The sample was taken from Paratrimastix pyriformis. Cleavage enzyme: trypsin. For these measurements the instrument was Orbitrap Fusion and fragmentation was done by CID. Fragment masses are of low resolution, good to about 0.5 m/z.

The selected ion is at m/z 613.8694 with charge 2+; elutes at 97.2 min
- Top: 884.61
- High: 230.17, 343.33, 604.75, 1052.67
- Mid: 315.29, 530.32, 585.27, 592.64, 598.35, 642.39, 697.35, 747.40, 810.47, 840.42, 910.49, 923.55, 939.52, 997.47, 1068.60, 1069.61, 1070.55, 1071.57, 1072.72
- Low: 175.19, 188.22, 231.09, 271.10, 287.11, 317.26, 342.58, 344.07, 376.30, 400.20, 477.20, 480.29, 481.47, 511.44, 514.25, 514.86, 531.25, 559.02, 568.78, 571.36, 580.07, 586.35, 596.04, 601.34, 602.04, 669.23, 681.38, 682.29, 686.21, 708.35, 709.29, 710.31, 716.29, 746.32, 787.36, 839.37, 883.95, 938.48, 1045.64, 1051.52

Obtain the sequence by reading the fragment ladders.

The neutral mass is 1225.724 Da for the 2+ precursor at m/z 613.8694.

Beginning at water plus a proton (19.018), read the y ions from the C-terminus:
y1 175.19: +156.17 = R
y? 530.32: +355.13 = a gap of unknown composition
y? 787.36: +257.04 = a gap consistent with A + W, or C(+57.02) + P, or E + Q, or R + T
y? 884.61: +97.25 = P
Interval from the last y ion to the full peptide (MH+): 342.12 = L/I with the terminal +229.16

Start at 1.007 (a proton) and follow the b series from the N-terminus:
b1 343.33: +342.32 = L/I with the terminal +229.16
b3 511.44: +168.11 = a gap consistent with A + P
b? 697.35: +185.91 = a gap consistent with W, or A + D, or E + G, or S + V
b? 810.47: +113.12 = L/I
b? 923.55: +113.08 = L/I
b? 1052.67: +129.12 = E
Between the last b ion and the whole peptide (MH+ - H2O): 156.05 = R

b 511.44 plus y 787.36 differs from the neutral mass plus two protons by 71.06 = A

That gives [TMT6plex]-LPA[185.91]LLER; these steps do not settle the rest. L stands for leucine or isoleucine, which have the same mass.

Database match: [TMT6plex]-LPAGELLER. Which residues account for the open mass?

Gap 185.91 -> GE (186.064)
The whole peptide comes to 1225.723 Da, against 1225.724 measured.

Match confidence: very high
Labelled peaks: 175.19 is y1, 315.29 is a1, 343.33 is b1, 400.20 is y3-NH3, 511.44 is b3, 530.32 is y4, 531.25 is y4 iso1, 604.75 is parent-H2O++, 642.39 is y5-NH3, 697.35 is b5, 787.36 is y7, 810.47 is b6, 884.61 is y8, 923.55 is b7, 1052.67 is b8